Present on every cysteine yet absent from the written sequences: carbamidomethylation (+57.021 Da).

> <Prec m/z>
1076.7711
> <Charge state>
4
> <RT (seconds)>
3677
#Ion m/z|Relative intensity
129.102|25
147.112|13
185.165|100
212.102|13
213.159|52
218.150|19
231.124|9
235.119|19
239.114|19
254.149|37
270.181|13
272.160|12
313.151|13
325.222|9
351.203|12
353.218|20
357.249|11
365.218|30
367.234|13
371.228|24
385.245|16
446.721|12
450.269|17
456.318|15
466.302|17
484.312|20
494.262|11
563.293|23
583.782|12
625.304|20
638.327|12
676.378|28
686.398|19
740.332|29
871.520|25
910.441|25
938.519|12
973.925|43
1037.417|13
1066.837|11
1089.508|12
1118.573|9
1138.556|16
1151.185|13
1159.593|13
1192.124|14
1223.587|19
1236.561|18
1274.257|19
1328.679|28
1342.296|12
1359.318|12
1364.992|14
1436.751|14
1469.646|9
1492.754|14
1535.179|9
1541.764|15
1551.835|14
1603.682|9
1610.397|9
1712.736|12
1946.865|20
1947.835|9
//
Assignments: 147.112 y1 +K; 218.150 y2 +A; 365.218 y3 +F; 494.262 y4 +E; 625.304 y5 +M; 313.151 y5^2; 740.332 y6 +D; 910.441 y8 +AV; 1138.556 y10 +EV; 1469.646 y13 +SED; 1712.736 y15 +NE; 1946.865 y17 +PH; 973.925 y17^2; 1535.179 y27^2; 1603.682 y28^2 +H; 213.159 b2 +VI; 270.181 b3 +G; 371.228 b4 +T; 484.312 b5 +L; 129.102 y1-H2O; 446.721 y8-H2O^2; 1236.561 y11-NH3; 353.218 b4-H2O; 466.302 b5-H2O; 185.165 a2; 456.318 a5; 235.119 internal PH; 254.149 internal IGT-H2O; 272.160 internal IGT; 385.245 internal IGTL
Best match: VIGTLLGTVDKHSVEVTNCFSVPHNESEDEVAVDMEFAK selected as M+1
Match confidence: 0.90
Alternative assignments: -
Modified residues: only the fixed ones
Calculated monoisotopic mass: 4302.0461 Da
Intensity explained: 58%
Cleavages seen: 17 of 38
Stretches of unproven order: V1-I2, L6-K11, S13-V22, P23-H24, N25-E26, S27-D29, E30-V31, A32-V33

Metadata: organism=Homo sapiens. The sample: clinical group: histologically normal; time: fetal; material: ovary; extract: basic reversed-phase peptide fractionation; method: basic reversed-phase fractionation, LTQ Orbitrap Elite; fraction: 02. Digestion was done with trypsin. Fragment ions were generated by HCD.